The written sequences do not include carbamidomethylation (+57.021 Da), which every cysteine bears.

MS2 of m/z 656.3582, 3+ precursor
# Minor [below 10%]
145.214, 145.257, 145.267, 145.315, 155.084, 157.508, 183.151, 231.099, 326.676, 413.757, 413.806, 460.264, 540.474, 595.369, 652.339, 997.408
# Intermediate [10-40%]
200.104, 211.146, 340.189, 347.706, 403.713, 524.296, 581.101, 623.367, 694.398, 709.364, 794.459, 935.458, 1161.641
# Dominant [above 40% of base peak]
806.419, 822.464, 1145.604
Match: GRPAAAVAQPLEPGPGPPER - 90%
Modifications: none
Elemental formula: C86H139N27O26
Theoretical neutral mass: 1966.0385 Da
Explained intensity: 86%
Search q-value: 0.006
Protein's organism: Homo sapiens
Precursor neutral mass: 1966.053 Da
Fragment annotation:
155.084	internal-PG
183.151	internal-PL-CO
200.104	internal-AQ
211.146	internal-PL
326.676	y6^2
340.189	internal-PLE
347.706	b8^2
403.713	y8^2
460.264	b10^2
524.296	b6
595.369	a7
623.367	b7
652.339	y6
694.398	b8
709.364	y7
806.419	y8
822.464	b9
935.458	y9
1145.604	y11
1161.641	b12

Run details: The biological material was derived from Homo sapiens. Conditions of this sample: strain: HEK293T; material: cell lysate immunoprecipitate; genotype: transient overexpression of 3xFLAG-RAB11A; treatment: pull-down bait: FLAG-RAB11A; extract: anti-FLAG M2 immunoprecipitate, SDS-PAGE in-gel trypsin digest. The protein sample was treated with trypsin for digestion. Spectra from Q Exactive HF, fragmentation method HCD.